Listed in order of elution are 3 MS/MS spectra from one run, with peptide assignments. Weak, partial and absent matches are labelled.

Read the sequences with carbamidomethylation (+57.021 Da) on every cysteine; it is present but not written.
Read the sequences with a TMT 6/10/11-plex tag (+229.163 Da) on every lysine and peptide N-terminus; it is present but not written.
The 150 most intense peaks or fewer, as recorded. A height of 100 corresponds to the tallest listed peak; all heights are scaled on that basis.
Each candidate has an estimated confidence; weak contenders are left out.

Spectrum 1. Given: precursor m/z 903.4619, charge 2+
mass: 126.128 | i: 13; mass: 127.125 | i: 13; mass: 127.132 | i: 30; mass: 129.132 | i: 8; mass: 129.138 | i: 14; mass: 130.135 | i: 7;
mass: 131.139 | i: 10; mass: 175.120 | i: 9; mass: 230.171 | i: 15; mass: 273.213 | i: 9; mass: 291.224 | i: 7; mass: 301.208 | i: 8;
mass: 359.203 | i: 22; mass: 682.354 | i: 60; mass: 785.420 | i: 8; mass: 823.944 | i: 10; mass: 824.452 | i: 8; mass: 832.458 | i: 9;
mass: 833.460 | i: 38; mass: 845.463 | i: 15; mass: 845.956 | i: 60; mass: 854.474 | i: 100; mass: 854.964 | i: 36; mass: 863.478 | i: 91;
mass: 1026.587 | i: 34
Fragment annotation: 175.120 y1 +R; 359.203 y3 +SP; 682.354 y6 +PPE; 301.208 b1 +A; 1026.587 b8-H3PO4; 273.213 a1; 854.474 p-H3PO4²⁺; 230.171 cleaved tag; 126.128 reporter; 127.125 reporter; 127.132 reporter; 129.132 reporter; 129.138 reporter; 130.135 reporter; 131.139 reporter
Possible peptides:
1. AQTTARVS(+79.97)PPESPR [favoured]
2. AQT(+79.97)TARVSPPESPR [outside chance]
The fragments leave the site open.

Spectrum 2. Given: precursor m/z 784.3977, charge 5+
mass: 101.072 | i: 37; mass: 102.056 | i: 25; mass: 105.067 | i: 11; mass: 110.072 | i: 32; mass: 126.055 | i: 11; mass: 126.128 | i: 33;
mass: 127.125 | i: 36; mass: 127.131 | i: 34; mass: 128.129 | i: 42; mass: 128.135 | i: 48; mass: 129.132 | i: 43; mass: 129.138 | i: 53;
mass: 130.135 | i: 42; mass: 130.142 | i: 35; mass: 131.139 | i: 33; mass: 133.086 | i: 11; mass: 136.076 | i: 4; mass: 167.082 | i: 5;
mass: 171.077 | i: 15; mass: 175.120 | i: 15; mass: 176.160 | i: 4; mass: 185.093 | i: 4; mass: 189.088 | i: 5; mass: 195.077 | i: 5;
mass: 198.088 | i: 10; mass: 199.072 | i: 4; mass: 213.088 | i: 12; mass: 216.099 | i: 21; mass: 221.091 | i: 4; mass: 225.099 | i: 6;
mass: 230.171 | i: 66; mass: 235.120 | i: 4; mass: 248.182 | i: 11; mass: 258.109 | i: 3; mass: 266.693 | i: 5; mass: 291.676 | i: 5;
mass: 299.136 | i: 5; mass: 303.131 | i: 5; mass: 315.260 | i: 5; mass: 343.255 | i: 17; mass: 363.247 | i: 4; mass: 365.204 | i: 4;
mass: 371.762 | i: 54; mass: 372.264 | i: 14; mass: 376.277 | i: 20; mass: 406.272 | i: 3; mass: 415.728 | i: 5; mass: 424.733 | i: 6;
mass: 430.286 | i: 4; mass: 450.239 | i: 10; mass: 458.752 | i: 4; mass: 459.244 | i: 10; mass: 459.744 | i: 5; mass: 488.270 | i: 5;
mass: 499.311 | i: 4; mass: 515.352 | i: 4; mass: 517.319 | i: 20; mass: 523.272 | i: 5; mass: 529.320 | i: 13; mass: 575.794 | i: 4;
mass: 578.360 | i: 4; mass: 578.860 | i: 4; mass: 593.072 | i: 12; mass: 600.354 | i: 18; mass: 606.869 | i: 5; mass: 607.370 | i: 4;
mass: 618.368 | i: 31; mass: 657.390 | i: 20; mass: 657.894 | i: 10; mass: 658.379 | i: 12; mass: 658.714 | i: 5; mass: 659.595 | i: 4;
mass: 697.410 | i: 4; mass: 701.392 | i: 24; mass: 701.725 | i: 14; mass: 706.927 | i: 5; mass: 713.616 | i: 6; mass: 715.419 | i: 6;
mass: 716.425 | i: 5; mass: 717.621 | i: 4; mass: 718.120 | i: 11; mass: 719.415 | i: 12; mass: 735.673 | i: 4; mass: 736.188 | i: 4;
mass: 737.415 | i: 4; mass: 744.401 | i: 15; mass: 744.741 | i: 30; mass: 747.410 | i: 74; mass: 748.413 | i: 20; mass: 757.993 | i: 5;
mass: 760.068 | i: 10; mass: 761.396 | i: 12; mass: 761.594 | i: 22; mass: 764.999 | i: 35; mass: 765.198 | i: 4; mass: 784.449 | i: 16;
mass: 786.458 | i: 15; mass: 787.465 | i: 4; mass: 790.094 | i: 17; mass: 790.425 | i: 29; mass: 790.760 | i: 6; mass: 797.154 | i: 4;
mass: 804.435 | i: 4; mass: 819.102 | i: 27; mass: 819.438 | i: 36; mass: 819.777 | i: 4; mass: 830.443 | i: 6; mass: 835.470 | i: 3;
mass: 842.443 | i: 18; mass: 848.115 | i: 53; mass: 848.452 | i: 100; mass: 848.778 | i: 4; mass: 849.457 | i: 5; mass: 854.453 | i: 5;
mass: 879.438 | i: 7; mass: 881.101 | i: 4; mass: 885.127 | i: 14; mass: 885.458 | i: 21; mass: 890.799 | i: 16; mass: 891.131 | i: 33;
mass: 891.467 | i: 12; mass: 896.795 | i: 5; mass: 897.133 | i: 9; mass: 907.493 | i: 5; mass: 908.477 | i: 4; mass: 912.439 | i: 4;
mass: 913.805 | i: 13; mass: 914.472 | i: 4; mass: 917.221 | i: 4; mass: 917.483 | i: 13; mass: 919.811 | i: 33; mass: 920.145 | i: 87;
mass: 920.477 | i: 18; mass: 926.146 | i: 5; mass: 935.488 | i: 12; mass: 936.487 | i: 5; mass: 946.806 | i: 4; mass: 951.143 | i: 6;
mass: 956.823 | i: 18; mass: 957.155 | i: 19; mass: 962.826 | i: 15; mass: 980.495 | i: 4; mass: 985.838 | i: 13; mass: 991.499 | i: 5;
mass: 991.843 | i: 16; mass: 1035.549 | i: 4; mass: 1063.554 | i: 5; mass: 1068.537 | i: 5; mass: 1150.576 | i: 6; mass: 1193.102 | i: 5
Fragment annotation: 376.277 y1 +K; 266.693 y2²⁺ +R; 371.762 y4²⁺ +PI; 343.255 b1 +L; 430.286 b2 +S; 517.319 b3 +S; 618.368 b4 +T; 747.410 b5 +E; 848.452 b6 +T; 935.488 b7 +S; 1063.554 b8 +Q; 1150.576 b9 +S; 515.352 y2-NH3; 363.247 y4-NH3²⁺; 406.272 y5-H3PO4²⁺; 578.360 y9-H3PO4²⁺; 606.869 y10-H3PO4²⁺; 657.390 y11-H3PO4²⁺; 706.927 y12-H3PO4²⁺; 835.470 y14-H3PO4²⁺; 499.311 b3-H2O; 600.354 b4-H2O; 830.443 b6-H2O; 917.483 b7-H2O; 315.260 a1; 719.415 a5; 907.493 a7; 1035.549 a8; 303.131 internal SQS; 101.072 imm(Q); 102.056 imm(E); 110.072 imm(H); 230.171 cleaved tag; 126.128 reporter; 127.125 reporter; 127.131 reporter; 128.129 reporter; 128.135 reporter; 129.132 reporter; 129.138 reporter; 130.135 reporter; 130.142 reporter; 131.139 reporter; 372.264 y4²⁺ M+1; 578.860 y9-H3PO4²⁺ M+1; 607.370 y10-H3PO4²⁺ M+1; 657.894 y11-H3PO4²⁺ M+1; 748.413 b5 M+1; 849.457 b6 M+1; 936.487 b7 M+1
Possible peptides:
1. LSSTETSQSQSSHEEFRQEVTGSSAVS(+79.97)PIRK [favoured]
2. LSSTETSQSQSSHEEFRQEVTGS(+79.97)SAVSPIRK [outside chance]
3. LSSTETSQSQSSHEEFRQEVTGSS(+79.97)AVSPIRK [outside chance]
The fragments leave the site open.
Organism: Mus musculus

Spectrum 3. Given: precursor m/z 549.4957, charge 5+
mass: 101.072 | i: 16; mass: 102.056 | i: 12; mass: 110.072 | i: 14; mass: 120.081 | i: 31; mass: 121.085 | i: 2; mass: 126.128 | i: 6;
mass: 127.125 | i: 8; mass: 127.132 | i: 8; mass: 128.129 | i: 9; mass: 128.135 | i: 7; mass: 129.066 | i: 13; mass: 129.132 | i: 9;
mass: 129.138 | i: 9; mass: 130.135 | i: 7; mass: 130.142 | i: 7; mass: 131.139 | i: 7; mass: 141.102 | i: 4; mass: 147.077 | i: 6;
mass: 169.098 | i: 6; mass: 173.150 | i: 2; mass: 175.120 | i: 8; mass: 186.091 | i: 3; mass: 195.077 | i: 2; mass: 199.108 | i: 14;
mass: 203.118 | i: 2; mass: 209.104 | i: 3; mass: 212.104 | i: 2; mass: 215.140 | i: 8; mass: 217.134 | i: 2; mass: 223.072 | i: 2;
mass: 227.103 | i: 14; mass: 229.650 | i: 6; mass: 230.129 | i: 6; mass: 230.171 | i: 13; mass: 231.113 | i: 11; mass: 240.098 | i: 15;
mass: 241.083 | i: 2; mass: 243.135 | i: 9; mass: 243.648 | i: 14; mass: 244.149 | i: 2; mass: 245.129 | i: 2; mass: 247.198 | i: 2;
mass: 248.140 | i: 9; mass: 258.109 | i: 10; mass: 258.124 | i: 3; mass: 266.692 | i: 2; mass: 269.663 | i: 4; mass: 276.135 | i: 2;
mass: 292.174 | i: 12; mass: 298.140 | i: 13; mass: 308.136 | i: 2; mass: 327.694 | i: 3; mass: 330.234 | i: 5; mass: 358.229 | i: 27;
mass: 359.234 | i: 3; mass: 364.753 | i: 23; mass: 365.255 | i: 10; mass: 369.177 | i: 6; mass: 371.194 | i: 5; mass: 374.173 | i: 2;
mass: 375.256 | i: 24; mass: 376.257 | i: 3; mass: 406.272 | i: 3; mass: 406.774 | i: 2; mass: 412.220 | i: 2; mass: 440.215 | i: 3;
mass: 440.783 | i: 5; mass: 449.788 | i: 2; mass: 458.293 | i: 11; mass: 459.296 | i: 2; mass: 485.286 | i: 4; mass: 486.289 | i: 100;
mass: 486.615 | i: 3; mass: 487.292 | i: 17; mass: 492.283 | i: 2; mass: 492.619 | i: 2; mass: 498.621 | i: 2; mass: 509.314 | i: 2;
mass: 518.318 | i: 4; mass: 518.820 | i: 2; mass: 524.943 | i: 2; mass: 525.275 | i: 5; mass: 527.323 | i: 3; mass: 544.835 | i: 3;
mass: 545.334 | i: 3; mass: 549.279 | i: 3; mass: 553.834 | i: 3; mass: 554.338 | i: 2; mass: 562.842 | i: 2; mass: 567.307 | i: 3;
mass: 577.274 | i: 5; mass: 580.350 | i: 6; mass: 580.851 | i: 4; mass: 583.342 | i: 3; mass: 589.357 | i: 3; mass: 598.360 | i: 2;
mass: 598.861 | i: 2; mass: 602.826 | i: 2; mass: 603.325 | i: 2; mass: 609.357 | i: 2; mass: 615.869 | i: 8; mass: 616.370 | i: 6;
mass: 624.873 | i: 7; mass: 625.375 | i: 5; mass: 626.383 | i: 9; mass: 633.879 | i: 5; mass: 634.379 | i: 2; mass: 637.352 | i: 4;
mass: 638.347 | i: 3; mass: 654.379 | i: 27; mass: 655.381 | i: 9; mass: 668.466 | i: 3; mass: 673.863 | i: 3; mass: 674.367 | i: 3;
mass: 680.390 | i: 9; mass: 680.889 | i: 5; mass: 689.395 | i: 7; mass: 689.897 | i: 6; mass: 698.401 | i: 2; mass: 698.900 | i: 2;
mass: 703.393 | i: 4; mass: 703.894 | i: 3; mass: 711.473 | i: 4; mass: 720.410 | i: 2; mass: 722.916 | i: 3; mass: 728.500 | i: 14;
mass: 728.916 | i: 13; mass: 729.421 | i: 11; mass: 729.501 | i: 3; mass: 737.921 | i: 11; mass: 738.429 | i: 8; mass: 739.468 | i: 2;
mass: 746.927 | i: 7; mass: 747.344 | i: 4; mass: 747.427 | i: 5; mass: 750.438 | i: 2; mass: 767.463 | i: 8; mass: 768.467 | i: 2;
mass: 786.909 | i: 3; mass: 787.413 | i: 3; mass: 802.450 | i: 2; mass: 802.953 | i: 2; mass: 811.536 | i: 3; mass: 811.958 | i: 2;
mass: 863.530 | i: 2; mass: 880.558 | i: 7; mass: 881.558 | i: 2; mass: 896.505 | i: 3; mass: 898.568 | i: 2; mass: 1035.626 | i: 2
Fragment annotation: 175.120 y1 +R; 266.692 y2²⁺ +K; 728.500 y4 +PV; 364.753 y4²⁺; 567.307 y7²⁺ +HST(+79.97); 602.826 y8²⁺ +A; 638.347 y9²⁺ +A; 673.863 y10²⁺ +A; 786.909 y12²⁺ +PE; 524.943 y12³⁺; 358.229 b1 +Q; 486.289 b2 +Q; 583.342 b3 +P; 654.379 b4 +A; 767.463 b5 +L; 896.505 b6 +E; 711.473 y4-NH3; 811.536 y5-H3PO4; 406.272 y5-H3PO4²⁺; 898.568 y6-H3PO4; 449.788 y6-H3PO4²⁺; 1035.626 y7-H3PO4; 518.318 y7-H3PO4²⁺; 553.834 y8-H3PO4²⁺; 589.357 y9-H3PO4²⁺; 624.873 y10-H3PO4²⁺; 689.395 y11-H3PO4²⁺; 737.921 y12-H3PO4²⁺; 637.352 b4-NH3; 750.438 b5-NH3; 330.234 a1; 458.293 a2; 626.383 a4; 739.468 a5; 141.102 internal PA-CO; 169.098 internal PA; 199.108 internal PE-CO; 209.104 internal AH; 215.140 internal LE-CO; 217.134 internal FP-CO; 227.103 internal PE; 240.098 internal EQ-H2O; 243.135 internal LE; 245.129 internal FP; 248.140 internal QF-CO; 258.109 internal EQ; 276.135 internal QF; 298.140 internal PEA; 369.177 internal PEAA; 371.194 internal LEQ; 374.173 internal FPE; 440.215 internal PEAAA; 577.274 internal PEAAAH; 101.072 imm(Q); 102.056 imm(E); 110.072 imm(H); 120.081 imm(F); 230.171 cleaved tag; 126.128 reporter; 127.125 reporter; 127.132 reporter; 128.129 reporter; 128.135 reporter; 129.132 reporter; 129.138 reporter; 130.135 reporter; 130.142 reporter; 131.139 reporter; 121.085 imm(F) M+1; 359.234 b1 M+1; 365.255 y4²⁺ M+1; 406.774 y5-H3PO4²⁺ M+1; 459.296 a2 M+1; 487.292 b2 M+1; 518.820 y7-H3PO4²⁺ M+1; 554.338 y8-H3PO4²⁺ M+1; 603.325 y8²⁺ M+1; 625.375 y10-H3PO4²⁺ M+1; 655.381 b4 M+1; 674.367 y10²⁺ M+1; 689.897 y11-H3PO4²⁺ M+1; 729.501 y4 M+1; 738.429 y12-H3PO4²⁺ M+1; 768.467 b5 M+1; 787.413 y12²⁺ M+1
Possible peptides:
1. QQPALEQFPEAAAHST(+79.97)PVKR [secure]
Mass error: +5.9 ppm
Cleavages seen: 14 of 19
Order not shown by the fragments: Q7-F8, P9-E10, H14-T16, P17-V18

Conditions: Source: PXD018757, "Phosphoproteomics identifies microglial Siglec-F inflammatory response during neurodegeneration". Species of origin: Mus musculus. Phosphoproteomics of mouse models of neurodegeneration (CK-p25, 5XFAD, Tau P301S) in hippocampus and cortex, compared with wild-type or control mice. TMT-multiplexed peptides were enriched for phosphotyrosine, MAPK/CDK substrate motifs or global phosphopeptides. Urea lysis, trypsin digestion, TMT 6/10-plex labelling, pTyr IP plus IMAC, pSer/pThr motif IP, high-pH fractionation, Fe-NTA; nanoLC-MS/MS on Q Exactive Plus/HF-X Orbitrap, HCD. Sample details: method: TMT labelled, phosphopeptide enrichment, LC-MS/MS. Digestion of the proteins employed trypsin. Fragmentation = HCD.